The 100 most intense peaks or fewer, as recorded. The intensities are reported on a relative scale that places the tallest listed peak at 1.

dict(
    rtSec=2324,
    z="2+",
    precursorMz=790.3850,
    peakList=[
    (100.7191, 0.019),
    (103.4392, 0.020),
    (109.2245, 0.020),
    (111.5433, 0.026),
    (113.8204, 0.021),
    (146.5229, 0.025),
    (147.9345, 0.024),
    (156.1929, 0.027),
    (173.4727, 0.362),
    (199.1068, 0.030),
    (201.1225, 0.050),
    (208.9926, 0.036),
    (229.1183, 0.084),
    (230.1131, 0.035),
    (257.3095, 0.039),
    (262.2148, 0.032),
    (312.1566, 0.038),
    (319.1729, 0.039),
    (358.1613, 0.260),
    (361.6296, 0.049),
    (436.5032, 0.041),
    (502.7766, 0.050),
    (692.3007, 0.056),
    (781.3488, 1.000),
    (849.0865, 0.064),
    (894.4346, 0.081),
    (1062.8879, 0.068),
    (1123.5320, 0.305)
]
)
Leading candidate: VEEVTQIPQEEHAA (very likely)
Calculated monoisotopic mass: 1578.7526 Da; Bond coverage: 5 of 13; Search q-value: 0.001; Protein: Disintegrin and metalloproteinase domain-containing protein 10 (ADAM10, O14672); Taxon: Homo sapiens; Precursor neutral mass: 1578.755 Da; Residues the ladder does not order: V1-E2, T5-Q6, P8-A14
Assignments:
781.3488  y7
1123.5320  y10
358.1613  b3
229.1183  b2
894.4346  y8
692.3007  int(PQEEHA)
201.1225  a2
230.1131  int(TQ)

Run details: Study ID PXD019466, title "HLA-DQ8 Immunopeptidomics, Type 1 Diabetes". Organism: Homo sapiens. No protease was used to prepare these peptides. Source instrument: Orbitrap Fusion.